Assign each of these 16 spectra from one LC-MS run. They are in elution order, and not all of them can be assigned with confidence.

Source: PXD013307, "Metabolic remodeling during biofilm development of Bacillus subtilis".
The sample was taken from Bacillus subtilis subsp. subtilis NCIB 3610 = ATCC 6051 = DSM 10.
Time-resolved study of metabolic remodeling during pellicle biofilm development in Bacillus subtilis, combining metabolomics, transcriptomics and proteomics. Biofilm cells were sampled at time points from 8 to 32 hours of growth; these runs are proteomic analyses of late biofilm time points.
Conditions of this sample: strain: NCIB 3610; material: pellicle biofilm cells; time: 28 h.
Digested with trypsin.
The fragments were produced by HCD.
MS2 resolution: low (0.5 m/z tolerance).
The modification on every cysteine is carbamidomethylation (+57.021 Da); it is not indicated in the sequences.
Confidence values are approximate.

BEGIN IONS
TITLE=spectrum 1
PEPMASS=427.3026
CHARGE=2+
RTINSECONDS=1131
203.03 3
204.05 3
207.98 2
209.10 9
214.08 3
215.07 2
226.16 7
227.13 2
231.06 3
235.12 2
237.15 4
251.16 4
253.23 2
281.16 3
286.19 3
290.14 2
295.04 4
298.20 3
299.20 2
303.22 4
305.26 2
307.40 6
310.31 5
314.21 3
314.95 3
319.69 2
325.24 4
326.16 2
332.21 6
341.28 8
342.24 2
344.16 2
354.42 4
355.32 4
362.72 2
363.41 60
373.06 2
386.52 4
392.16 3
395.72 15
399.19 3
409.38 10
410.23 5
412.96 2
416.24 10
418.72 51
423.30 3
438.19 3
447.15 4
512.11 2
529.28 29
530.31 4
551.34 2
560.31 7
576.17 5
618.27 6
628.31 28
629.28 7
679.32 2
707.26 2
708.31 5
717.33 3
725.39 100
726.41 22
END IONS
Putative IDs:
  KPVLLKR - 99%
Mass error: -0.3 ppm | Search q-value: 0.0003 | Source protein: Protein AroA(G) (aroA, P39912) | Taxon: Bacillus subtilis | Order not shown by the fragments: K6-R7
Assigned peaks: 209.10 (b_2-NH3), 226.16 (b_2), 303.22 (y_2), 325.24 (b_3), 363.41 (y_6++), 416.24 (y_3), 438.19 (b_4), 529.28 (y_4), 530.31 (y_4 isotope), 551.34 (b_5), 628.31 (y_5), 629.28 (y_5 isotope), 725.39 (y_6), 726.41 (y_6 isotope)

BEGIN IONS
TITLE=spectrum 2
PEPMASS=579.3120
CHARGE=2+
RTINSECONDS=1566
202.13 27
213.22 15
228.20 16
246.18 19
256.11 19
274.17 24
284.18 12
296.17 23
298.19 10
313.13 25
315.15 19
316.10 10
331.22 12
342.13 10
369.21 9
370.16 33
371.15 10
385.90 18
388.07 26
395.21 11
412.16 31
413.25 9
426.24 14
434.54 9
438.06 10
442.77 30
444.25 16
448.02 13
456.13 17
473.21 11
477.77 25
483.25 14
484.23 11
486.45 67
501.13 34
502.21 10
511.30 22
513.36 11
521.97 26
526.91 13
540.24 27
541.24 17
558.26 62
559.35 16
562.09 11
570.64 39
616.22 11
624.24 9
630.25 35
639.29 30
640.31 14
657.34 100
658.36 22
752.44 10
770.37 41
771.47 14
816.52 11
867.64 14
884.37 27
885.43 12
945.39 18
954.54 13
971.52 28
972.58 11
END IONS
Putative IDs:
  IVESVPSDGVR - 90%
Mass error: +0.6 ppm | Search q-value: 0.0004 | Source protein: Uncharacterized protein YycO (yycO, Q45607) | Taxon: Bacillus subtilis | Order not shown by the fragments: I1-V2, S4-V5, P6-D8, V10-R11
Assigned peaks: 213.22 (b_2), 256.11 (y_2-H2O), 274.17 (y_2), 313.13 (y_3-H2O), 331.22 (y_3), 342.13 (b_3), 473.21 (y_9++), 570.64 (precursor-H2O++), 630.25 (y_6), 816.52 (y_8), 884.37 (b_9), 885.43 (b_9 isotope), 945.39 (y_9)

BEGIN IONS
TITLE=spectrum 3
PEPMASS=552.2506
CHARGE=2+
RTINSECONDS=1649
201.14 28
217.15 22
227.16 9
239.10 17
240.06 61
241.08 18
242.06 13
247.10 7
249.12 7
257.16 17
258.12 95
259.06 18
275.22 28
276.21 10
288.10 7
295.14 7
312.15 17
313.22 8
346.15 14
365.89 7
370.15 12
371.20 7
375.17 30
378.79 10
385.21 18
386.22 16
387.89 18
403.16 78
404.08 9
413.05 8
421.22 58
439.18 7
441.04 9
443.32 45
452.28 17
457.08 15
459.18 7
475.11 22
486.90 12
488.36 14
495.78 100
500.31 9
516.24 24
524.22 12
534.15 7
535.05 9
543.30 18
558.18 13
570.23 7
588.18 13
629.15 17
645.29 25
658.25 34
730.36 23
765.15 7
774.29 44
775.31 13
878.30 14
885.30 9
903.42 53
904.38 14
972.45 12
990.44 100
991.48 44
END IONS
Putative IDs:
  (pyro)-QYVTADMHR - 99%
Mass error: +0.1 ppm | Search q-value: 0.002 | Source protein: Polyketide synthase PksM (pksM, P40872) | Taxon: Bacillus subtilis | Order not shown by the fragments: Q1-Y2, H8-R9
Assigned peaks: 247.10 (a_2), 257.16 (b_2-H2O), 258.12 (b_2-NH3), 275.22 (b_2), 295.14 (y_2-NH3), 312.15 (y_2), 346.15 (a_3), 365.89 (y_6++), 443.32 (y_3), 475.11 (b_4), 543.30 (precursor-H2O++), 558.18 (y_4), 629.15 (y_5), 730.36 (y_6), 774.29 (b_7-H2O)

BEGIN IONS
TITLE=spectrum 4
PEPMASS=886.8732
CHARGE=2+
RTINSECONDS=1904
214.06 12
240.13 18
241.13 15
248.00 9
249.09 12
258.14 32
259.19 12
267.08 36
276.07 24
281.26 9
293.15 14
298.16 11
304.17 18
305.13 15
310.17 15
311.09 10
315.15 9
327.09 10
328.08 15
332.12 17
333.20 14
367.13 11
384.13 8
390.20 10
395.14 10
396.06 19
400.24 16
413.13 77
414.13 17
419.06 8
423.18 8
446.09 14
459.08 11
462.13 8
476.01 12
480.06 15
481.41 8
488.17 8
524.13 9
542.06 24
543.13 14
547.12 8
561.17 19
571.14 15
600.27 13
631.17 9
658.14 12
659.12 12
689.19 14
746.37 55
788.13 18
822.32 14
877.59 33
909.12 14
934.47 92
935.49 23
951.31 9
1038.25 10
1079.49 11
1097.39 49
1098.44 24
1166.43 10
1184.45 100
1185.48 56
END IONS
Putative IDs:
  GGGCSGLSYGMGFEHEK - 99%
Mass error: +1.4 ppm | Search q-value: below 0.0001 | Source protein: Uncharacterized protein SufA (sufA, O32113) | Taxon: Bacillus subtilis | Order not shown by the fragments: G1-C4, G10-M11, E16-K17
Assigned peaks: 276.07 (y_2), 304.17 (a_4), 332.12 (b_4), 395.14 (y_3-H2O), 396.06 (y_3-NH3), 413.13 (y_3), 414.13 (y_3 isotope), 419.06 (b_5), 476.01 (b_6), 524.13 (y_4-H2O), 542.06 (y_4), 561.17 (a_7), 571.14 (b_7-H2O), 658.14 (b_8-H2O), 689.19 (y_5), 746.37 (y_6), 934.47 (y_8), 935.49 (y_8 isotope), 1097.39 (y_9), 1098.44 (y_9 isotope), 1166.43 (y_10-H2O), 1184.45 (y_10), 1185.48 (y_10 isotope)

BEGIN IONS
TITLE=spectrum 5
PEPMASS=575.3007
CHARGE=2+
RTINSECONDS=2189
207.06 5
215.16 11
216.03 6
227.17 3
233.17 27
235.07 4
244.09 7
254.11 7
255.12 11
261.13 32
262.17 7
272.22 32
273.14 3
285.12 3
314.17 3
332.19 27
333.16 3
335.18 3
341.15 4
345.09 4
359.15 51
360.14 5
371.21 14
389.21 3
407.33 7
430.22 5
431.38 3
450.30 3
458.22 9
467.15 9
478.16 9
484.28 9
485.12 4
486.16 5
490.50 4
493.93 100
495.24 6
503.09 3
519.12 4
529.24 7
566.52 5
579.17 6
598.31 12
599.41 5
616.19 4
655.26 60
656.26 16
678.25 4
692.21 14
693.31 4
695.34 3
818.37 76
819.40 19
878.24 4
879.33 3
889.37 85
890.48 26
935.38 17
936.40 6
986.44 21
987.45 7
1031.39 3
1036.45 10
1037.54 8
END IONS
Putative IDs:
  ITGWYAVPDK - 99%
Mass error: +0.2 ppm | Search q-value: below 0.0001 | Source protein: Cephalosporin-C deacetylase (cah, P94388) | Taxon: Bacillus subtilis | Order not shown by the fragments: W4-Y5, A6-V7, P8-K10
Assigned peaks: 215.16 (b_2), 254.11 (b_3-H2O), 255.12 (b_3-NH3), 272.22 (b_3), 341.15 (y_3-H2O), 359.15 (y_3), 360.14 (y_3 isotope), 430.22 (a_4), 458.22 (b_4 or y_4), 529.24 (y_5), 692.21 (b_6 or y_6), 935.38 (y_8), 936.40 (y_8 isotope), 1036.45 (y_9), 1037.54 (y_9 isotope)

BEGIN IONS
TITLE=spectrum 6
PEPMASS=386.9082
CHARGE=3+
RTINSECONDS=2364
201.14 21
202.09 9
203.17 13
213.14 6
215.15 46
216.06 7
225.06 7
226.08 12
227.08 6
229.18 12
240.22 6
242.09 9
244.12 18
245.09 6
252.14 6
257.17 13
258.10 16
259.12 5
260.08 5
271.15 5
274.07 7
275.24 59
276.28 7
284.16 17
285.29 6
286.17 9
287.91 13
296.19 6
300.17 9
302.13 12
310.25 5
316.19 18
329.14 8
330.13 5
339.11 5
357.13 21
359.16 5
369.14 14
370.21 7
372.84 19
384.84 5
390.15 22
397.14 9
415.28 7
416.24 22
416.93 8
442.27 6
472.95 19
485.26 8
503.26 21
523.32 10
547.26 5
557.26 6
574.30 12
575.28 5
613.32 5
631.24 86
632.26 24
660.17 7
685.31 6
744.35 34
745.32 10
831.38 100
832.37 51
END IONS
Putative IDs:
  LTISLGALDKK - 99%
Mass error: +0.7 ppm | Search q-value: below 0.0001 | Source protein: Sporulation kinase D (kinD, O31671) | Taxon: Bacillus subtilis | Order not shown by the fragments: none
Assigned peaks: 215.15 (b_2), 252.14 (y_4++), 257.17 (y_2-H2O), 258.10 (y_2-NH3), 275.24 (y_2), 284.16 (b_6-H2O++), 287.91 (y_5++), 300.17 (a_3), 316.19 (y_6++), 372.84 (y_7++), 390.15 (y_3), 397.14 (b_4-H2O), 415.28 (b_4), 416.24 (y_8++), 472.95 (y_9++), 485.26 (y_4-H2O), 503.26 (y_4), 523.32 (y_10++), 574.30 (y_5), 575.28 (y_5 isotope), 613.32 (y_6-H2O), 631.24 (y_6), 632.26 (y_6 isotope), 744.35 (y_7), 745.32 (y_7 isotope), 831.38 (y_8), 832.37 (y_8 isotope)

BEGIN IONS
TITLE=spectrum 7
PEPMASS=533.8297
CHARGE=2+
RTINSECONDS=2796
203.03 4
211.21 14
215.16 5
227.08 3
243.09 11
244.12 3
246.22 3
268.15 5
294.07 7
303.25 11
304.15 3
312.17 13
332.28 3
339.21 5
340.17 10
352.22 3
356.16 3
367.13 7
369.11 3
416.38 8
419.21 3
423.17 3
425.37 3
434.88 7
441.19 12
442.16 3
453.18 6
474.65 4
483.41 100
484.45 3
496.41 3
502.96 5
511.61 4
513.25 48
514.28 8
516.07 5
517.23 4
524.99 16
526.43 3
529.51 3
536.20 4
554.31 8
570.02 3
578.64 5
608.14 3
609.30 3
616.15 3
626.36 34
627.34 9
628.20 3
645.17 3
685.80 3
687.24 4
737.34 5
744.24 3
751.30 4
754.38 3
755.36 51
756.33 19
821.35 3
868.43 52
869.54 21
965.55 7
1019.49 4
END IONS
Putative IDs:
  TPLELPLGVK - 99%
Mass error: +1.4 ppm | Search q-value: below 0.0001 | Source protein: Sporulation protein YdcC (ydcC, P96619) | Taxon: Bacillus subtilis | Order not shown by the fragments: V9-K10
Assigned peaks: 246.22 (y_2), 294.07 (b_3-H2O), 303.25 (y_3), 312.17 (b_3), 416.38 (y_4), 423.17 (b_4-H2O), 441.19 (b_4), 442.16 (b_4 isotope), 483.41 (y_9++), 513.25 (y_5), 514.28 (y_5 isotope), 524.99 (precursor-H2O++), 536.20 (b_5-H2O), 554.31 (b_5), 626.36 (y_6), 627.34 (y_6 isotope), 737.34 (y_7-H2O), 755.36 (y_7), 756.33 (y_7 isotope), 821.35 (b_8), 868.43 (y_8), 869.54 (y_8 isotope), 965.55 (y_9)

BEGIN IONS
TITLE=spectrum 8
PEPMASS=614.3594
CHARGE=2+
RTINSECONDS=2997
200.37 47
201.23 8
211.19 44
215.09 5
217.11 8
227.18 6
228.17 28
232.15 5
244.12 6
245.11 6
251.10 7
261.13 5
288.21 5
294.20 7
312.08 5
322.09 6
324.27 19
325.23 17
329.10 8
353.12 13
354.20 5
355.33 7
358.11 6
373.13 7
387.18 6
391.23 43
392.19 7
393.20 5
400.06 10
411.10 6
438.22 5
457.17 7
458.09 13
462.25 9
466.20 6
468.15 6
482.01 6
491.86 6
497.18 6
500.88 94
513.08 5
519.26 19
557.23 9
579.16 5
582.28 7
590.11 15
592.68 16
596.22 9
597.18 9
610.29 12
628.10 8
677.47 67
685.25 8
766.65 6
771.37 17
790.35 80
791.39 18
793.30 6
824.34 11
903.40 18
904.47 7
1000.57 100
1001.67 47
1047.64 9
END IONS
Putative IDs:
  NLPILSAGAPFK - 99%
Mass error: +1.6 ppm | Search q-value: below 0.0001 | Source protein: Trifunctional nucleotide phosphoesterase protein YfkN (yfkN, O34313) | Taxon: Bacillus subtilis | Order not shown by the fragments: S6-A7, F11-K12
Assigned peaks: 211.19 (b_2-NH3), 228.17 (b_2), 294.20 (y_2), 373.13 (y_3-H2O), 391.23 (y_3), 392.19 (y_3 isotope), 438.22 (b_4), 462.25 (y_4), 500.88 (y_10++), 519.26 (y_5), 557.23 (y_11++), 677.47 (y_7), 790.35 (y_8), 791.39 (y_8 isotope), 903.40 (y_9), 904.47 (y_9 isotope), 1000.57 (y_10), 1001.67 (y_10 isotope)

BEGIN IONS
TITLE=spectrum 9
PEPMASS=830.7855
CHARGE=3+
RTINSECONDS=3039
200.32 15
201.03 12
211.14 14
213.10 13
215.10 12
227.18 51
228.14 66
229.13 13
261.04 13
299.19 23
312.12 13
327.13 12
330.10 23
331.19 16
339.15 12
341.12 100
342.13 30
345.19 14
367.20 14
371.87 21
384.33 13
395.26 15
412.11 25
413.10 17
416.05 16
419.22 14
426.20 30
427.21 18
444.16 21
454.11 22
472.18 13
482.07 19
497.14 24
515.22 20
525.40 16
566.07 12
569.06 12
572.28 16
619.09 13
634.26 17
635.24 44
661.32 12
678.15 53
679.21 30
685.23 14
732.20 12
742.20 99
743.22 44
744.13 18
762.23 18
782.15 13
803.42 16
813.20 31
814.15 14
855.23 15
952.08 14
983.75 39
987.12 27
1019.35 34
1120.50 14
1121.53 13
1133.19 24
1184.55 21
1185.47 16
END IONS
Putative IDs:
  ILNIASEAGVKPLPTMIPYSM(ox)TK - 90%
Mass error: +2.9 ppm | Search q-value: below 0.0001 | Source protein: Uncharacterized oxidoreductase YvrD (yvrD, O34782) | Taxon: Bacillus subtilis | Order not shown by the fragments: S6-V10, K11-L13, P14-M16, P18-Y19, M21-K23
Assigned peaks: 227.18 (b_2), 341.12 (b_3), 395.26 (y_3), 454.11 (b_4), 482.07 (y_4), 525.40 (b_5), 742.20 (y_6), 743.22 (y_6 isotope), 762.23 (y_13++), 855.23 (y_7), 983.75 (y_18++), 1019.35 (y_19++), 1184.55 (y_10), 1185.47 (y_10 isotope)

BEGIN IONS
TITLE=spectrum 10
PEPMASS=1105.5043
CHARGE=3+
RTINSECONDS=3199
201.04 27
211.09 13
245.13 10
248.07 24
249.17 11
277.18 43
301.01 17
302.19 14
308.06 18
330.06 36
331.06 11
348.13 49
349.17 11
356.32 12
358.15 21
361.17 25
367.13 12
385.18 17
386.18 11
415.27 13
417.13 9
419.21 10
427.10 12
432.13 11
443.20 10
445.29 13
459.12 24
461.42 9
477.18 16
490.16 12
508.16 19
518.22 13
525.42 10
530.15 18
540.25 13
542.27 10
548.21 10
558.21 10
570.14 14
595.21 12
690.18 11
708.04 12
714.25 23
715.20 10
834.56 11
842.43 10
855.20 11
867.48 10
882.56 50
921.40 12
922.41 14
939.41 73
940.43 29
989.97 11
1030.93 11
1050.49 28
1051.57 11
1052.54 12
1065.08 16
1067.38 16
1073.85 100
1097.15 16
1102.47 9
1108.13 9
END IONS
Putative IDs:
  EAFEACM(ox)PIFSLMGENIQYQGPAGSGQHTK - 70%
  EAFEACMPIFSLM(ox)GENIQYQGPAGSGQHTK - 25%
Source protein: Uncharacterized oxidoreductase YkwC (ykwC, O34948) | Taxon: Bacillus subtilis
Assigned peaks for the first candidate: 201.04 (b_2), 248.07 (y_2), 330.06 (b_3-H2O), 348.13 (b_3), 367.13 (y_3-H2O), 385.18 (y_3), 459.12 (b_4-H2O), 477.18 (b_4), 530.15 (b_5-H2O), 548.21 (b_5), 570.14 (y_5), 690.18 (b_6-H2O), 714.25 (y_7), 715.20 (y_7 isotope), 855.20 (b_7), 882.56 (y_9), 921.40 (y_10-H2O), 922.41 (b_16++ or y_10-NH3), 939.41 (y_10), 940.43 (y_10 isotope), 1050.49 (y_11-NH3), 1051.57 (y_11-NH3 isotope), 1067.38 (y_11)

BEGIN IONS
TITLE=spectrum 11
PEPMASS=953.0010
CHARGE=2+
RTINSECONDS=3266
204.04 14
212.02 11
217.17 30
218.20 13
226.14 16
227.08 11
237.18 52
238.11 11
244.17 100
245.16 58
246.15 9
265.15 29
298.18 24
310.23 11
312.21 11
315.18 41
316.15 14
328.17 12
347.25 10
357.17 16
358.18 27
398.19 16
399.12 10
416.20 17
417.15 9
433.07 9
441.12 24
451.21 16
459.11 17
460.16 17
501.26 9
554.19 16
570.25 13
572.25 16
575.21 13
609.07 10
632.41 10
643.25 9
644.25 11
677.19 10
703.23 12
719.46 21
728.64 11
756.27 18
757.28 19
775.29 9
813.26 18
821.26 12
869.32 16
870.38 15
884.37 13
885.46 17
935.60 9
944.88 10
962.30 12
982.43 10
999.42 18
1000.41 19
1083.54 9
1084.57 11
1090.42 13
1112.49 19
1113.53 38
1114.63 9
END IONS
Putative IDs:
  TYWQTILDAHTAFLPK - 99%
Mass error: +2.2 ppm | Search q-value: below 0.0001 | Source protein: Plipastatin synthase subunit A (ppsA, P39845) | Taxon: Bacillus subtilis | Order not shown by the fragments: T1-Y2, Q4-I6, H10-T11, A12-F13, P15-K16
Assigned peaks: 226.14 (y_2-H2O), 237.18 (a_2), 244.17 (y_2), 265.15 (b_2), 357.17 (y_3), 433.07 (b_3-H2O), 451.21 (b_3), 575.21 (y_5), 775.29 (b_6-H2O), 813.26 (y_7), 884.37 (y_8), 982.43 (y_9-NH3), 999.42 (y_9), 1112.49 (y_10)

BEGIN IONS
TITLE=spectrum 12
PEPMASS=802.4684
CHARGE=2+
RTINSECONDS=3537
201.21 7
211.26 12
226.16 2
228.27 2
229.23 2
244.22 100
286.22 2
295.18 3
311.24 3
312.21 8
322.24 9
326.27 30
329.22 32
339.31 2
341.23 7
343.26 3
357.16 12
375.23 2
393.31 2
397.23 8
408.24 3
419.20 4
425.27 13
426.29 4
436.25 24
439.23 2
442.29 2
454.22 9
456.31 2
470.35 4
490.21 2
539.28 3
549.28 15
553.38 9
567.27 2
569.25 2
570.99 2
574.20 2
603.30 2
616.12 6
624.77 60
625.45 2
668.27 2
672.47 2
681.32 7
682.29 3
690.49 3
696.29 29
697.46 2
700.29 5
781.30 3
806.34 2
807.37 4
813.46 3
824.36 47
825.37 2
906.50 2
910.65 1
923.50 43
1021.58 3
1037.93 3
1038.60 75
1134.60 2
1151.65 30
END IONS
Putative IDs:
  (pyro)-QIPAAFSSHIVPILK - 90%
Mass error: +5.5 ppm | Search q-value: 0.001 | Source protein: Multidrug transporter protein MdtP (mdtP, O32182) | Taxon: Bacillus subtilis | Order not shown by the fragments: Q1-I2, A4-S7, S8-V11, P12-K15
Assigned peaks: 322.24 (b_3), 436.25 (a_5), 454.22 (y_8++), 470.35 (y_4), 681.32 (b_7-NH3), 690.49 (y_13++), 1134.60 (b_11)

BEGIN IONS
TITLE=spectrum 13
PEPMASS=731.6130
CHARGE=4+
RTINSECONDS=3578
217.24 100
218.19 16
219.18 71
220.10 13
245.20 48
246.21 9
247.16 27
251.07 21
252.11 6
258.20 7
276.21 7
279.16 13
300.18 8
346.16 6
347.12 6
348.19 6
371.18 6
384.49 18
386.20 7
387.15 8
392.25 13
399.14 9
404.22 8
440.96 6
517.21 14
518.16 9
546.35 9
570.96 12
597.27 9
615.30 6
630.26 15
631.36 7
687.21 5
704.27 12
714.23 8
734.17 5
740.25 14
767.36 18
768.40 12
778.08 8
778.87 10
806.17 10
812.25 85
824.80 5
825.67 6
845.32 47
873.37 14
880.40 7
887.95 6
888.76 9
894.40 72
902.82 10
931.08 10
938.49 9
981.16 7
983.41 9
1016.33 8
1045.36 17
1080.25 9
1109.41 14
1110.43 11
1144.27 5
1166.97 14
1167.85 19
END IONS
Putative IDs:
  IMFVTDEEVDRLYGDEMLHLLQEK - 99%
Mass error: +2.9 ppm | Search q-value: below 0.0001 | Source protein: 3-dehydroquinate synthase (aroB, P31102) | Taxon: Bacillus subtilis | Order not shown by the fragments: I1-M2, V4-T5, E7-D10, R11-D15, E16-M17, E23-K24
Assigned peaks: 217.24 (a_2), 245.20 (b_2), 258.20 (y_2-H2O), 276.21 (y_2), 384.49 (y_6++), 386.20 (y_3-H2O), 387.15 (y_3-NH3), 392.25 (b_3), 404.22 (y_3), 440.96 (y_7++), 517.21 (y_4), 570.96 (y_9++), 630.26 (y_5), 631.36 (y_5 isotope), 767.36 (y_6), 778.08 (y_19+++), 873.37 (y_14++), 880.40 (y_7), 1109.41 (y_18++), 1166.97 (y_19++)

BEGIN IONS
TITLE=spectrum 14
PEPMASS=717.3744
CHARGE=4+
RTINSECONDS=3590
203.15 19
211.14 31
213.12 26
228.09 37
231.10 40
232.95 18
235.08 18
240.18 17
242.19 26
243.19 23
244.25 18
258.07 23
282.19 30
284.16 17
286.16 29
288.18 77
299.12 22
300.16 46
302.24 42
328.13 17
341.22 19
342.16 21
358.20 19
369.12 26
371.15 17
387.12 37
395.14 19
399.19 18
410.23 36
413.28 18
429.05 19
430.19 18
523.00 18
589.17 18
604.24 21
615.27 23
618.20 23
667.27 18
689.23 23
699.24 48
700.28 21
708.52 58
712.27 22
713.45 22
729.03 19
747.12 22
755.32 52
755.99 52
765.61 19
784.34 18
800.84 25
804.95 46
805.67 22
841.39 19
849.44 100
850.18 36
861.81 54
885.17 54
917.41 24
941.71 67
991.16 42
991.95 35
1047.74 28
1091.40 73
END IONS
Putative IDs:
  DGITEAVSIVLAPHFSTFSVQSYNKR - 99%
Mass error: +0.8 ppm | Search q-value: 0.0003 | Source protein: Coproporphyrin III ferrochelatase (cpfC, P32396) | Taxon: Bacillus subtilis | Order not shown by the fragments: D1-I3, E5-V7, H14-S16, T17-Q21, S22-R26
Assigned peaks: 258.07 (a_3), 286.16 (b_3), 369.12 (b_4-H2O), 387.12 (b_4), 399.19 (y_3-H2O), 615.27 (y_10++), 667.27 (y_5), 800.84 (y_13++), 849.44 (y_14++), 885.17 (y_15++), 941.71 (y_16++), 991.16 (y_17++), 1047.74 (y_18++), 1091.40 (y_19++)

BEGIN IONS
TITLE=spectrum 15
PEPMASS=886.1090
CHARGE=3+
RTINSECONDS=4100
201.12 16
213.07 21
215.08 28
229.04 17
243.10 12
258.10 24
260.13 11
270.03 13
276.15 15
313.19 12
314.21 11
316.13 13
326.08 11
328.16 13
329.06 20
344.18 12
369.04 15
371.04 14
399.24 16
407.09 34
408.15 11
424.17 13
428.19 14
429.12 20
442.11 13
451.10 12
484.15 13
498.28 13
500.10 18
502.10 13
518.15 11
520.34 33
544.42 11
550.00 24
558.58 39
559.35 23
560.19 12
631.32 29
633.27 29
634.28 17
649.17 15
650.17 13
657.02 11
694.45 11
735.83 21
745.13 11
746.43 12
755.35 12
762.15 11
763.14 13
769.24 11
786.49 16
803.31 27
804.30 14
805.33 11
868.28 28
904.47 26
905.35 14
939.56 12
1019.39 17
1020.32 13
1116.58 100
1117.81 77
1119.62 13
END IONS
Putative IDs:
  TIESFAIQEAGMFDPDTGLLLMTR - 99%
Mass error: +4.8 ppm | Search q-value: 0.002 | Source protein: Uncharacterized protein YozO (yozO, O31847) | Taxon: Bacillus subtilis | Order not shown by the fragments: T1-I2, S4-A6, I7-G11, M12-D14, P15-D16, T23-R24
Assigned peaks: 215.08 (b_2), 258.10 (y_2-H2O), 276.15 (y_2), 316.13 (a_3), 326.08 (b_3-H2O), 344.18 (b_3), 407.09 (y_3), 408.15 (y_3 isotope), 520.34 (y_4), 558.58 (y_10++), 633.27 (y_5), 649.17 (b_6), 746.43 (y_6), 755.35 (y_13++), 803.31 (y_7), 804.30 (y_7 isotope), 904.47 (y_8), 905.35 (y_8 isotope), 1019.39 (b_9 or y_9), 1116.58 (y_10)

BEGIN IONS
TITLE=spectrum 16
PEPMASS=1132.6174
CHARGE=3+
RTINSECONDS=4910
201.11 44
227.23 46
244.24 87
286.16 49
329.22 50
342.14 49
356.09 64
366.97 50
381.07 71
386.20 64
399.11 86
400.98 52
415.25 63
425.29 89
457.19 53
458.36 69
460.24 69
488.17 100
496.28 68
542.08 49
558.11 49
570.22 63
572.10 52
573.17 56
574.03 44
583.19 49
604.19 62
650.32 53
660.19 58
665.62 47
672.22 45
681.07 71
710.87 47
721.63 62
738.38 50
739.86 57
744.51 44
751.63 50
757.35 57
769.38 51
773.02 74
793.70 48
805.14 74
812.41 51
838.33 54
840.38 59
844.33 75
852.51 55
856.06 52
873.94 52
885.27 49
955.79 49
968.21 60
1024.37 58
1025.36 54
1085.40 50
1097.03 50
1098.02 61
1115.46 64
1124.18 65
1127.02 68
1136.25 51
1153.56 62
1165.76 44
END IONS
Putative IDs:
  IDTSLAPASAYLGILGMTGLTAYFGLLDIGRPK - 90%
Mass error: +2.7 ppm | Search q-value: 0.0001 | Source protein: Putative NADP-dependent oxidoreductase YfmJ (yfmJ, O34812) | Taxon: Bacillus subtilis | Order not shown by the fragments: I1-Y11, G13-L15, G16-T21, A22-Y23, F24-D28, G30-R31, P32-K33
Assigned peaks: 244.24 (y_2), 457.19 (y_4), 570.22 (y_5), 769.38 (b_8 or y_22+++), 838.33 (b_17++ or b_9-H2O), 955.79 (y_18++), 1024.37 (b_21++), 1097.03 (y_21++), 1115.46 (y_10), 1153.56 (y_22++)